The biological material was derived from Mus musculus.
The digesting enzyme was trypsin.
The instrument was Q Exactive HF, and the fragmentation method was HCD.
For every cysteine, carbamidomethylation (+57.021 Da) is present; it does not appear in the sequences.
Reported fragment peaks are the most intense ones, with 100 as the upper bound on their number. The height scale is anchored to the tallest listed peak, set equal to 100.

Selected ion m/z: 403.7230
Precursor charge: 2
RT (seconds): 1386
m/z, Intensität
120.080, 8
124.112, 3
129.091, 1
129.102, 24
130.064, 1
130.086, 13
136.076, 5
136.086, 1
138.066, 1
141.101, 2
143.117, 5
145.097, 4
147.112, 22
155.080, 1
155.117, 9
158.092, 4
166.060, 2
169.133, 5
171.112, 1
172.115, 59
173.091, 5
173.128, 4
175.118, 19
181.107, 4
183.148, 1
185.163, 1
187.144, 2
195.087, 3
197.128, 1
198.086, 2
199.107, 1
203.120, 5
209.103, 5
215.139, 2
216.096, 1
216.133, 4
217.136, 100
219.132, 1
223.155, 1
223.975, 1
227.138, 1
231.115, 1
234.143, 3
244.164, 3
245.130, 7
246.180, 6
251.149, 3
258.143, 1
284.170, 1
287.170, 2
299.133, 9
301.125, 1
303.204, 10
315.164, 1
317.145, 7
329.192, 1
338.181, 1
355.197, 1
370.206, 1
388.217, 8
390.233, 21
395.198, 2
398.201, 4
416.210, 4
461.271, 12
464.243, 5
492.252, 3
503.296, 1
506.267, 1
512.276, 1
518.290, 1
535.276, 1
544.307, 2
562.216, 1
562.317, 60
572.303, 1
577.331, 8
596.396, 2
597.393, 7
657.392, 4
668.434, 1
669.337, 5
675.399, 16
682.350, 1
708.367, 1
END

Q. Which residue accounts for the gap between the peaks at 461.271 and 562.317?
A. With a residue mass of 101.048, threonine (T) matches the gap of 101.046.

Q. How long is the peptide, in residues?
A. Length: 8 residues.

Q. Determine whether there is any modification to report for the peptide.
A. Negative.

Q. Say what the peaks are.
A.
129.102  y_1-H2O
130.086  y_1-NH3
145.097  internal TA-CO
147.112  y_1
155.080  internal TA-H2O
173.091  internal TA
187.144  internal IT-CO
197.128  internal IT-H2O
198.086  internal ASG-H2O
215.139  internal IT
216.096  internal ASG
217.136  a_2
245.130  b_2
246.180  y_2
303.204  y_3
315.164  internal ASGV
317.145  internal TASG
390.233  y_4
461.271  y_5
544.307  y_6-H2O
562.317  y_6
657.392  y_7-H2O
675.399  y_7

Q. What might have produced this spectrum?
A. {"MITASGVK": "confident"}

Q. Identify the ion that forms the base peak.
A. Assignment for m/z 217.136: a_2, i.e. the first 2 residues (MI), charge 1+, minus CO.

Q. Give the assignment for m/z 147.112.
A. At m/z 147.112: y_1, corresponding to the last residue (K), charge 1+.